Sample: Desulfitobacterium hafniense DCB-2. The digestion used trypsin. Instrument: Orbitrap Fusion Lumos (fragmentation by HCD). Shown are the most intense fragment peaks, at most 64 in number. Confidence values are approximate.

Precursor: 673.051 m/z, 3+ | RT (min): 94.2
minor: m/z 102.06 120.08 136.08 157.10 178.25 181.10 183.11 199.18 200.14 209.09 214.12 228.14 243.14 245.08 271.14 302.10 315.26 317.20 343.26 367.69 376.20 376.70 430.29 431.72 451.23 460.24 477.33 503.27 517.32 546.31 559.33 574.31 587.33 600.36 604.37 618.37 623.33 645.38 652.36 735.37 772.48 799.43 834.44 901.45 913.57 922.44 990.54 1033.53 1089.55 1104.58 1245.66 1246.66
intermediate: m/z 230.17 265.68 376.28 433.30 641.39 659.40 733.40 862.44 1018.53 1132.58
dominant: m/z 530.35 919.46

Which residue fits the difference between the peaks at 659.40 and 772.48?
A gap of 113.08 fits leucine or isoleucine (L/I), residue mass 113.08.

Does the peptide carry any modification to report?
Yes, it is modified: a TMT 6/10/11-plex tag on the N-terminus and a TMT 6/10/11-plex tag on K15.

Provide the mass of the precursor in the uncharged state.
Take the m/z, subtract 1.00728, multiply what remains by 3, and you get 2016.131 Da.

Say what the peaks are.
102.06 E immonium
157.10 internal GV
200.14 internal NL-CO
214.12 internal VN
228.14 internal NL
230.17 intact tag
243.14 internal LE
245.08 internal DE
265.68 y3++
271.14 internal GVN
302.10 internal DEG
317.20 b1
376.28 y1
430.29 b2
433.30 y2
517.32 b3
530.35 y3
600.36 b4-H2O
618.37 b4
641.39 y4-H2O
659.40 y4
733.40 b5
772.48 y5
834.44 a6
862.44 b6
901.45 b7-H2O
919.46 b7
990.54 a8
1018.53 b8
1104.58 a9
1132.58 b9
1245.66 b10
1246.66 b10 isotope

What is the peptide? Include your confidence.
(tmt)-SLSTDEGVNLLEPGK(tmt)
Confidence: 99%

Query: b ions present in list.
b1, b2, b3, b4, b5, b6, b7, b8, b9 and b10.

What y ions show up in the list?
y1, y2, y3, y4 and y5.